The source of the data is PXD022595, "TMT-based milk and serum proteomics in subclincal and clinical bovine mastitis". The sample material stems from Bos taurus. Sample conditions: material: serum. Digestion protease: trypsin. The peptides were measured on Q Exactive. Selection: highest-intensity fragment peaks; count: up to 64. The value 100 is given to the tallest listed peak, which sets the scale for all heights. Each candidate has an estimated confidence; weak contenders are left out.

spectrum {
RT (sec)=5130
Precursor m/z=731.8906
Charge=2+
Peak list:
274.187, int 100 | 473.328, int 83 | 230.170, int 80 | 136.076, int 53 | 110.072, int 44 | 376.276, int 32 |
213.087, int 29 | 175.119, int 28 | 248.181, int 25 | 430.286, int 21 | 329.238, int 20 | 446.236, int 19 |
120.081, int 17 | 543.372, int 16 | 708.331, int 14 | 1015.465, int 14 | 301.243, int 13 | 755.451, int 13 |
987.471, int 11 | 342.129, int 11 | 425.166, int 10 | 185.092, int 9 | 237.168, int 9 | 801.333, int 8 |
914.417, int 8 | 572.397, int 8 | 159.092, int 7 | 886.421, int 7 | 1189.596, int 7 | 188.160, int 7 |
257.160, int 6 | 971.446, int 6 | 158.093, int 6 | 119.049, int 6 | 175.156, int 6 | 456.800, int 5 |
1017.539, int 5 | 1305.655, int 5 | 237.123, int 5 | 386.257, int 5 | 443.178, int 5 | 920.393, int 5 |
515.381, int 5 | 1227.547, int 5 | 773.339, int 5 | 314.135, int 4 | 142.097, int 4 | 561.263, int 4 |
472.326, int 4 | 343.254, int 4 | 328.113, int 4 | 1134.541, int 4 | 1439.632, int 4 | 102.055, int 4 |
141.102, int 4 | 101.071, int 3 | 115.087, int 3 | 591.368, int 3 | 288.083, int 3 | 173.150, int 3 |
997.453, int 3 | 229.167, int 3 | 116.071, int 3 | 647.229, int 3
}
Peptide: (+229.16)-VTLPDFN(+0.98)GDVR
Estimated confidence: near certain, 99%
Mass error: -0.0 ppm | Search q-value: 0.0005 | Taxon: Bos taurus
Ion assignments: 175.119 is y1 | 274.187 is y2 | 446.236 is y4 | 561.263 is y5 | 708.331 is y6 | 1134.541 is y10 | 329.238 is b1 | 430.286 is b2 | 543.372 is b3 | 755.451 is b5 | 1017.539 is b7 | 1189.596 is b9 | 158.093 is y1-NH3 | 257.160 is y2-NH3 | 301.243 is a1 | 515.381 is a3 | 288.083 is int(N(+0.98)GD) | 647.229 is int(PDFN(+0.98)GD) | 120.081 is F immonium | 230.170 is intact tag